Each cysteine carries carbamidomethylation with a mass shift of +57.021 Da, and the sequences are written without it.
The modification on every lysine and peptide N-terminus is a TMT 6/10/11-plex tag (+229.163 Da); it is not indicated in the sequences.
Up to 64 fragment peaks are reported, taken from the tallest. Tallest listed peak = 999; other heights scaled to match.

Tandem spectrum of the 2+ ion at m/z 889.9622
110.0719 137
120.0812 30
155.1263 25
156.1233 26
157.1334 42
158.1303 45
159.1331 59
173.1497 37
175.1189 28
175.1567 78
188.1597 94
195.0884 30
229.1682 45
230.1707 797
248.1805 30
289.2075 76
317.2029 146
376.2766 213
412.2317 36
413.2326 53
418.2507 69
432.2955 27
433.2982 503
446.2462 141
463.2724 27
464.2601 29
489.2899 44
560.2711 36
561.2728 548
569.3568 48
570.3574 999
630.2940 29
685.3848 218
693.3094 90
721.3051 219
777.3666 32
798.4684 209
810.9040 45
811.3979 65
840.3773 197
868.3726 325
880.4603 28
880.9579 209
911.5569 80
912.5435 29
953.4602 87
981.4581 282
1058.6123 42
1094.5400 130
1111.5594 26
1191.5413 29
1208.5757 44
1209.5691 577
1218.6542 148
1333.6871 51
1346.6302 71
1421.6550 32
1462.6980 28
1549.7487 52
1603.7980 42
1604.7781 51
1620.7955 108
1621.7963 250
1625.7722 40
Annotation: [(110.07, "immonium H"), (120.08, "immonium F"), (195.09, "internal-HG"), (230.17, "whole tag"), (289.21, "a1"), (317.20, "b1"), (376.28, "y1"), (418.25, "a2"), (433.30, "y2"), (446.25, "b2"), (561.27, "b3"), (570.36, "y3"), (685.38, "y4"), (693.31, "a4"), (721.31, "b4"), (798.47, "y5"), (840.38, "a5"), (868.37, "b5"), (880.96, "p-H2O(2+)"), (911.56, "y6"), (953.46, "a6"), (981.46, "b6"), (1058.61, "y7"), (1094.54, "b7"), (1209.57, "b8"), (1218.65, "y8"), (1333.69, "y9"), (1346.63, "b9")]
Best candidate: SEDCFILDHGK, 0.99
Molecular formula: C72[13C]8H125N17[15N]2O24S | Precursor mass error: +1.3 ppm | Intensity explained: 79% | Protein's organism: Bos taurus | Observed mass: 1777.910 Da

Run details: This sample is of Bos taurus origin. Sample details: material: serum. Proteins were proteolysed with trypsin. Instrument | Q Exactive.